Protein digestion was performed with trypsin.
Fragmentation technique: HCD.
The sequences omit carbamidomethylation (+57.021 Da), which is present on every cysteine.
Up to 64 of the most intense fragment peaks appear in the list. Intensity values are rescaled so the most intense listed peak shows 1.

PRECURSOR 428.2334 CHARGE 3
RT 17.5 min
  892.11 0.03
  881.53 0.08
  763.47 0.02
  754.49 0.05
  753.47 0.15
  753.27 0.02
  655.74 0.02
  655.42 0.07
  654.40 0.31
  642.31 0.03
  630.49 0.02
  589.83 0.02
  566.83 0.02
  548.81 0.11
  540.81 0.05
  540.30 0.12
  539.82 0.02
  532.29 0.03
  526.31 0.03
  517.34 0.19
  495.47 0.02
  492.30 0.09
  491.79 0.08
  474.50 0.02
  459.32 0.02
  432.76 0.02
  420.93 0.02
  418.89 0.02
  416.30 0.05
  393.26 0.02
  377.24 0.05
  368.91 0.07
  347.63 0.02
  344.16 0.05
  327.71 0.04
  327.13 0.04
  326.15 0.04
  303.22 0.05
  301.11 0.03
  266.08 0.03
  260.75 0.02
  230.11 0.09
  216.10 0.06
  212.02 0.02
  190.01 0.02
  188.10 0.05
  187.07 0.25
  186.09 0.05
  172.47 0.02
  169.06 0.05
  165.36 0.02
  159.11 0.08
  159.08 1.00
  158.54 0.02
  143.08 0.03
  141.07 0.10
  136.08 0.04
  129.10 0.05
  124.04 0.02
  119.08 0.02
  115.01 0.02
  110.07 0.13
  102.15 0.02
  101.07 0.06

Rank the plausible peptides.
1. DANTQVHTLRK | confident, 99%

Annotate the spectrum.
imm(Q) (101.07), imm(H) (110.07), y1-H2O (129.10), a2 (159.08), b2-H2O (169.06), int(AN) (186.09), b2 (187.07), int(NT-CO) (188.10), int(NT) (216.10), int(TQ) (230.11), b3 (301.11), y2 (303.22), int(NTQ-H2O) (326.15), y5++ (327.71), int(NTQ) (344.16), y6++ (377.24), y3 (416.30), y7-NH3++ (432.76), y8++ (491.79), y8++ isotope (492.30), y4 (517.34), y9-H2O++ (539.82), y9-NH3++ (540.30), y9++ (548.81), y5 (654.40), y6 (753.47), y7 (881.53)

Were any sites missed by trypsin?
The peptide has 1, after R10.